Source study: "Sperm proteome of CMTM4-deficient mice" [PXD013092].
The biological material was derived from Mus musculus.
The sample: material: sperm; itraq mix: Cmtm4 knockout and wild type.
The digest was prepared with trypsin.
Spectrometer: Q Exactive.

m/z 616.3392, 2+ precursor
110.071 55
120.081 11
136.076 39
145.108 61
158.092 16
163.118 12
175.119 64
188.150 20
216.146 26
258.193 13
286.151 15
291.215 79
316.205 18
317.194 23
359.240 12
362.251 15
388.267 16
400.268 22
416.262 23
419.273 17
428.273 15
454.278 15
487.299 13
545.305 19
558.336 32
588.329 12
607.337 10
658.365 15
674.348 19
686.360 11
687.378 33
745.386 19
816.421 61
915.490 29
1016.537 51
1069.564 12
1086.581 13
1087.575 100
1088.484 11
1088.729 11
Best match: (+144.10)-ATVEEAALGAR
Chance of being right: 99%
Mods: an iTRAQ 4-plex tag on the N-terminus; Molecular formula: C49[13C]3H90N15[15N]O18; Theoretical neutral mass: 1230.6690 Da; Explained intensity: 52%; Bonds covered: 8 of 10; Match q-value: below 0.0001; Source protein: Golgi associated RAB2 interactor family member 4 (Garin4, B7XG49); Protein positions: 312-322; Organism: Mus musculus; Observed mass: 1230.664 Da; Residues whose order the peaks leave open: L8-A10
Peak assignments:
  175.119 y1
  487.299 y5
  558.336 y6
  687.378 y7
  915.490 y9
  1016.537 y10
  216.146 b1
  317.194 b2
  416.262 b3
  545.305 b4
  674.348 b5
  745.386 b6
  816.421 b7
  158.092 y1-NH3
  286.151 y3-NH3
  188.150 a1
  388.267 a3
  607.337 precursor-H2O++
  145.108 whole tag